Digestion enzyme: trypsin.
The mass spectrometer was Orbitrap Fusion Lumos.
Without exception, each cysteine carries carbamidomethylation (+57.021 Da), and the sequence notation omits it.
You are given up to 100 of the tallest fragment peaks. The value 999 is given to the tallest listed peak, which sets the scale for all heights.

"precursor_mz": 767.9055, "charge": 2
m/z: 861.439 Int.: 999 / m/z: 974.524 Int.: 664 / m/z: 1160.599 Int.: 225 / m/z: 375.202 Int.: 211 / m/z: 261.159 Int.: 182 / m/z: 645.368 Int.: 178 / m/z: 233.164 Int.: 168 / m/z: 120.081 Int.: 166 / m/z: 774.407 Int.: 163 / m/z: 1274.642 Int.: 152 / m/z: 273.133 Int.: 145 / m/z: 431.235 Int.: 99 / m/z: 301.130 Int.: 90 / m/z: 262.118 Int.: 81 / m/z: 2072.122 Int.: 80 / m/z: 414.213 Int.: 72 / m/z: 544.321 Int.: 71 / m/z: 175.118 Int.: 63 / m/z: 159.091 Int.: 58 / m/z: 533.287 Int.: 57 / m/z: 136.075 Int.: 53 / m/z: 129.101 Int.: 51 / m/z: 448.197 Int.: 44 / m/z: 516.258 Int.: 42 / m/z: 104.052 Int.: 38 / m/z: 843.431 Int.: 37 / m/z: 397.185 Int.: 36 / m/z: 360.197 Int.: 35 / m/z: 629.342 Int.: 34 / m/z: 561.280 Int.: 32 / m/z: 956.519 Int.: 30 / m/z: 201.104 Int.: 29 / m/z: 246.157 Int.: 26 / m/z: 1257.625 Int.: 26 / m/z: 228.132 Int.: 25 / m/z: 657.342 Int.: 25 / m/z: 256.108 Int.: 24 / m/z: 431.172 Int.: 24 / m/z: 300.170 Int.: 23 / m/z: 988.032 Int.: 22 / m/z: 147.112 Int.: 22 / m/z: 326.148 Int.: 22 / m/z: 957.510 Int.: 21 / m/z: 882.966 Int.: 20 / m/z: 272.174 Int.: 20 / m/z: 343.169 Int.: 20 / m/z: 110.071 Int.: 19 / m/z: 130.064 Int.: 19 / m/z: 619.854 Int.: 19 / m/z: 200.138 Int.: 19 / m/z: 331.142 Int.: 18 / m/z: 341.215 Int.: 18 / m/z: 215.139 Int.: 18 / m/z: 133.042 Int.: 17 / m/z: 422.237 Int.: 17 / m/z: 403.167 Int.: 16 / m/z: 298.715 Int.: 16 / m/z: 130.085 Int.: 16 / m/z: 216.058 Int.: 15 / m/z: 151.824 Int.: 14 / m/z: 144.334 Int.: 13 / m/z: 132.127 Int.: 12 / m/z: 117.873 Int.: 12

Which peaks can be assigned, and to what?
| m/z | ion |
|---|---|
| 175.12 | y1 +R |
| 246.16 | y2 +A |
| 360.20 | y3 +N |
| 431.24 | y4 +A |
| 544.32 | y5 +L |
| 645.37 | y6 +T |
| 774.41 | y7 +E |
| 861.44 | y8 +S |
| 974.52 | y9 +L |
| 1160.60 | y10 +W |
| 1274.64 | y11 +N |
| 261.16 | b2 +LF |
| 375.20 | b3 +N |
| 561.28 | b4 +W |
| 343.17 | y3-17 |
| 414.21 | y4-17 |
| 843.43 | y8-18 |
| 956.52 | y9-18 |
| 1257.63 | y11-17 |
| 657.34 | b5-17 |
| 233.16 | a2 |
| 533.29 | a4 |
| 215.14 | TL internal |
| 262.12 | FN internal |
| 272.17 | WL-28 internal |
| 273.13 | NW-28 internal |
| 300.17 | WL internal |
| 301.13 | NW internal |
| 448.20 | FNW internal |
| 120.08 | imm F |
| 159.09 | imm W |

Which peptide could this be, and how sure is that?
LFNWLSETLANAR - 99%

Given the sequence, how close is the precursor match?
The theoretical value, m/z 767.9043, yields a relative error of +1.6 ppm.